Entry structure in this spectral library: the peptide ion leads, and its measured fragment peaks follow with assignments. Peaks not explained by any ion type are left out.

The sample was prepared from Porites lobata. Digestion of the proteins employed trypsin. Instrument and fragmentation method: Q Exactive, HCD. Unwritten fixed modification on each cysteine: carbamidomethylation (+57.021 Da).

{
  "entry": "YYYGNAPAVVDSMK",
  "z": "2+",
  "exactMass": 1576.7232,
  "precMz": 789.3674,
  "mass_to_charge": [129.102, 130.086, 136.076, 147.113, 169.097, 221.092, 243.109, 268.165, 299.139, 327.134, 335.135, 365.185, 367.233, 384.155, 406.172, 423.722, 480.212, 482.261, 490.197, 579.281, 644.235, 678.349, 715.270, 732.297, 749.388, 846.438, 917.475, 1031.517, 1071.514, 1088.540, 1234.581, 1251.603],
  "ab": [50, 33, 972, 54, 36, 42, 36, 48, 1000, 384, 139, 92, 32, 42, 91, 41, 126, 66, 25, 144, 48, 53, 25, 37, 41, 708, 163, 105, 28, 286, 21, 260],
  "assignment": ["y1-H2O", "y1-NH3", "immonium Y", "y1", "int(AP)", "int(YG)", "int(GNA)", "int(PAV)", "a2", "b2", "int(YGN)", "y3", "int(PAVV)", "int(YYG)", "int(YGNA)", "y8²⁺", "y4", "int(PAVVD)", "b3", "y5", "b5-NH3", "y6", "b6-NH3", "b6", "y7", "y8", "y9", "y10", "y11-NH3", "y11", "y12-NH3", "y12"]
}
Match probability: 0.99

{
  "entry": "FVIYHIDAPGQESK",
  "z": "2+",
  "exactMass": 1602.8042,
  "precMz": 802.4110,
  "mass_to_charge": [120.081, 129.102, 130.086, 136.076, 147.113, 185.165, 213.160, 216.134, 219.149, 223.155, 234.145, 247.144, 251.150, 273.134, 283.140, 300.155, 301.129, 345.177, 360.228, 363.187, 366.177, 412.182, 414.214, 523.290, 529.240, 541.267, 548.267, 622.799, 627.309, 632.355, 645.320, 660.350, 679.341, 698.349, 716.357, 745.439, 773.434, 793.408, 831.384, 888.461, 944.468, 959.499, 1081.527, 1244.590, 1357.675, 1370.681],
  "ab": [258, 221, 79, 187, 197, 154, 145, 51, 477, 69, 403, 1000, 105, 62, 92, 50, 224, 116, 379, 85, 87, 87, 213, 50, 71, 451, 75, 325, 62, 142, 653, 268, 199, 54, 528, 58, 195, 60, 546, 159, 503, 208, 496, 245, 86, 80],
  "assignment": ["immonium F", "y1-H2O", "y1-NH3", "immonium Y", "y1", "int(VI-CO)", "int(VI)", "y2-H2O", "a2", "int(HI-CO)", "y2", "b2", "int(HI)", "int(YH-CO)", "int(PGQ)", "int(IDA)", "int(YH)", "y3-H2O", "b3", "y3", "int(HID)", "int(PGQE)", "int(IYH)", "b4", "int(YHID)", "y10²⁺", "y5", "y11²⁺", "y6-H2O", "a5", "y6", "b5", "y12²⁺", "y7-H2O", "y7", "a6", "b6", "precursor-H2O²⁺", "y8", "b7", "y9", "b8", "y10", "y11", "y12", "b12"]
}
Match probability: 0.99